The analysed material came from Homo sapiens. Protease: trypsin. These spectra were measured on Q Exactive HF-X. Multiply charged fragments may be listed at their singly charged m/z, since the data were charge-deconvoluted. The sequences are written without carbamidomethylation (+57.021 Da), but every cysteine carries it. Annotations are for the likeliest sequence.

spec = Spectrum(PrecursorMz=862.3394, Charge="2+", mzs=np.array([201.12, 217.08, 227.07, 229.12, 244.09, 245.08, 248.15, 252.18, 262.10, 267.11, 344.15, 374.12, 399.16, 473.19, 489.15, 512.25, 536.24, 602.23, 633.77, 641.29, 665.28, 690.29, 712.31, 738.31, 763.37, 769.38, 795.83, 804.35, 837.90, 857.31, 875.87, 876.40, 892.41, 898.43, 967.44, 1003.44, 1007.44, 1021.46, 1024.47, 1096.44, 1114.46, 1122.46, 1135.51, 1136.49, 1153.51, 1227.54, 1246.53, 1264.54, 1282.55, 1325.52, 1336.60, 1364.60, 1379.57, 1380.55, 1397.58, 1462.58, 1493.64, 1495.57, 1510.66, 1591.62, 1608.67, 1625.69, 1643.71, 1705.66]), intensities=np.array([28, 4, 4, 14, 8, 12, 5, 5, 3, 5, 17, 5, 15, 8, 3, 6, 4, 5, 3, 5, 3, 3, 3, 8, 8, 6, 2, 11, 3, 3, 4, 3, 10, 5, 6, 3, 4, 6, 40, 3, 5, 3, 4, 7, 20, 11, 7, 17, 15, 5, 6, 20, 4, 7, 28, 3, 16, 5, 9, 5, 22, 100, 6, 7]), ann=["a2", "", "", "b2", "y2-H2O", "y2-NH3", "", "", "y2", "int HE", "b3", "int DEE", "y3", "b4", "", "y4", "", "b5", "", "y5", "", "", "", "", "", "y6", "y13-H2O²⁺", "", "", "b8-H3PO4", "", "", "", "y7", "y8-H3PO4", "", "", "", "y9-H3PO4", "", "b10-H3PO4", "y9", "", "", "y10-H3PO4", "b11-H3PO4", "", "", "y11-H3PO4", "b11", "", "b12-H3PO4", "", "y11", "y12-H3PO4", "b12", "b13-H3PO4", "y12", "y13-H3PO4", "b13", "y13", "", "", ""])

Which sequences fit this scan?
DLDEEGS[Phospho]EKELHEN
Conf.: 0.99

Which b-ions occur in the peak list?
b2, b3, b4, b5, b11, b12 and b13.

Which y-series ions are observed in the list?
y2, y3, y4, y5, y6, y7, y9, y11, y12 and y13.

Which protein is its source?
17S U2 SnRNP complex component HTATSF1 (HTATSF1, O43719), residues 573 to 586.